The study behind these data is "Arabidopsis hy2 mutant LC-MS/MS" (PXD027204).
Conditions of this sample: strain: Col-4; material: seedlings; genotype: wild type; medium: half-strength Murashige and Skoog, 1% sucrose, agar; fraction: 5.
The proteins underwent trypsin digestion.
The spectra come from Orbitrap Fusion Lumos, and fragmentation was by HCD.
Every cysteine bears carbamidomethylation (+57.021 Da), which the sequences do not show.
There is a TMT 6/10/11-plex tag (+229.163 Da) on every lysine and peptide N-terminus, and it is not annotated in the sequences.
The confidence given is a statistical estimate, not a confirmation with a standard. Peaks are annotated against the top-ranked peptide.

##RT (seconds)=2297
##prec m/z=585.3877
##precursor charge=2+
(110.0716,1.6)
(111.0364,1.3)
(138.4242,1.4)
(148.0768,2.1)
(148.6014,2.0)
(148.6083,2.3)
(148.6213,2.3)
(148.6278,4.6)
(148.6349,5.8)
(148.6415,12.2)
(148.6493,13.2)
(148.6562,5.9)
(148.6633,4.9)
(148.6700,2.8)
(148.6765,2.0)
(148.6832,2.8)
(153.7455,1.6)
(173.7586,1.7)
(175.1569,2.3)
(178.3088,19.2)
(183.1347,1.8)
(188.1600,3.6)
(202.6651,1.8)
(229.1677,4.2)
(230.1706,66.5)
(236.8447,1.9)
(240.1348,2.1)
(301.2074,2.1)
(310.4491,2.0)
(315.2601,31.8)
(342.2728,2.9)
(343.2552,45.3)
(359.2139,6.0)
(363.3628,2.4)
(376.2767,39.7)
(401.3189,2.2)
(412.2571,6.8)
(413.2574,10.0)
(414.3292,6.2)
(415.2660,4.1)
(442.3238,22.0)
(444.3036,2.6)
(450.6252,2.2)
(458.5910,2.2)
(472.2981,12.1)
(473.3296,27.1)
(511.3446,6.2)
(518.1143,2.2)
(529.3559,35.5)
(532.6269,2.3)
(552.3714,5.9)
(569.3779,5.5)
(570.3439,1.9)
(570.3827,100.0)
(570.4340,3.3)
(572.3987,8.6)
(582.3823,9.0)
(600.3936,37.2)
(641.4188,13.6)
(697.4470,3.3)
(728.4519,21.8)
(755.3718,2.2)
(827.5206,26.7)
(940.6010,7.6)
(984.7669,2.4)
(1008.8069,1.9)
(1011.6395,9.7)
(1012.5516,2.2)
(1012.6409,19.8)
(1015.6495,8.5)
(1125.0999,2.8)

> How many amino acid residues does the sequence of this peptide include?
7 residues.

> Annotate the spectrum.
376.28 = y1, 473.33 = y2, 570.38 = y3, 641.42 = y4, 728.45 = y5, 827.52 = y6, 343.26 = b1, 442.32 = b2, 529.36 = b3, 600.39 = b4, 697.45 = b5, 552.37 = y3-H2O, 511.34 = b3-H2O, 582.38 = b4-H2O, 315.26 = a1, 414.33 = a2, 572.40 = a4, 230.17 = cleaved tag

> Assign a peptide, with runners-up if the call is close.
- IVSAPPK (prob. 99%)

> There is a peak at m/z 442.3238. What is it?
m/z 442.3238 is identified as b2, representing the first 2 residues (IV), charge 1+.

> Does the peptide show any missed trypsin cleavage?
No missed cleavages.

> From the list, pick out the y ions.
y1, y2, y3, y4, y5 and y6.

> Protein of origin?
Mannosylglycoprotein endo-beta-mannosidase (EBM, Q75W54), residues 733 to 739; it is shared, with other genes numbering 2.